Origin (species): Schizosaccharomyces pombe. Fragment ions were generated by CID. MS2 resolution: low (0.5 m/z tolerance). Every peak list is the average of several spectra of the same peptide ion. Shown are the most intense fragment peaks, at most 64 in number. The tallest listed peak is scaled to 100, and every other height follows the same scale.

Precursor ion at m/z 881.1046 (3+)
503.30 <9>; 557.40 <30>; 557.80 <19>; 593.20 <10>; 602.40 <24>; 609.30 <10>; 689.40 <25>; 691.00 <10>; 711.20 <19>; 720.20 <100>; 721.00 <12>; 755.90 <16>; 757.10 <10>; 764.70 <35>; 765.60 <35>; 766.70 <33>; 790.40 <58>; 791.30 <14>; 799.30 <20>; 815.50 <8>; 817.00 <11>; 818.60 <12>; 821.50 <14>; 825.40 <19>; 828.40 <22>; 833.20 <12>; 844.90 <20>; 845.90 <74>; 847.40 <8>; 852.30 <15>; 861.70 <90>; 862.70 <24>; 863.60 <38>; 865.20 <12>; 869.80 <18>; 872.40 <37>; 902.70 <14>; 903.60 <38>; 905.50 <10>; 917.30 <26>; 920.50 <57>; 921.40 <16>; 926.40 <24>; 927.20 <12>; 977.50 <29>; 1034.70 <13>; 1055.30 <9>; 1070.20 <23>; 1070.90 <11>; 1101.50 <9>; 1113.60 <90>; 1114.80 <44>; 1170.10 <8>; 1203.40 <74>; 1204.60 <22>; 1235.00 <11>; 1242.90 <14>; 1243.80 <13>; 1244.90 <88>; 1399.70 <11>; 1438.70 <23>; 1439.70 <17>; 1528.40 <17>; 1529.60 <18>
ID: KPEDYEASPGEPVEPLITDASLQR (highly likely, 90%)
Modified residues: none
Monoisotopic mass: 2640.2919 Da
Species: Schizosaccharomyces pombe
Residues the ladder does not order: K1-A7, P9-E11, P12-V13, P15-L16, S21-L22, Q23-R24
Interpreted peaks:
503.30 <9> [y4]; 557.40 <30> [y10^2+ or y5-NH3]; 557.80 <19> [?]; 593.20 <10> [?]; 602.40 <24> [b11^2+]; 609.30 <10> [?]; 689.40 <25> [y6]; 691.00 <10> [?]; 711.20 <19> [?]; 720.20 <100> [y13^2+]; 721.00 <12> [?]; 755.90 <16> [b14-H2O^2+]; 757.10 <10> [?]; 764.70 <35> [b14^2+]; 765.60 <35> [?]; 766.70 <33> [?]; 790.40 <58> [y7]; 791.30 <14> [y7 isotope]; 799.30 <20> [?]; 815.50 <8> [?]; 817.00 <11> [?]; 818.60 <12> [?]; 821.50 <14> [?]; 825.40 <19> [?]; 828.40 <22> [?]; 833.20 <12> [b7]; 844.90 <20> [?]; 845.90 <74> [?]; 847.40 <8> [?]; 852.30 <15> [?]; 861.70 <90> [y16^2+]; 862.70 <24> [?]; 863.60 <38> [?]; 865.20 <12> [?]; 869.80 <18> [b16^2+]; 872.40 <37> [?]; 902.70 <14> [?]; 903.60 <38> [y8]; 905.50 <10> [?]; 917.30 <26> [?]; 920.50 <57> [b8]; 921.40 <16> [b8 isotope]; 926.40 <24> [b17^2+]; 927.20 <12> [?]; 977.50 <29> [?]; 1034.70 <13> [b19^2+]; 1055.30 <9> [?]; 1070.20 <23> [b20^2+]; 1070.90 <11> [?]; 1101.50 <9> [?]; 1113.60 <90> [y10]; 1114.80 <44> [?]; 1170.10 <8> [b22^2+]; 1203.40 <74> [b11]; 1204.60 <22> [b11 isotope]; 1235.00 <11> [?]; 1242.90 <14> [y11]; 1243.80 <13> [y11 isotope]; 1244.90 <88> [?]; 1399.70 <11> [b13]; 1438.70 <23> [y13]; 1439.70 <17> [y13 isotope]; 1528.40 <17> [?]; 1529.60 <18> [?]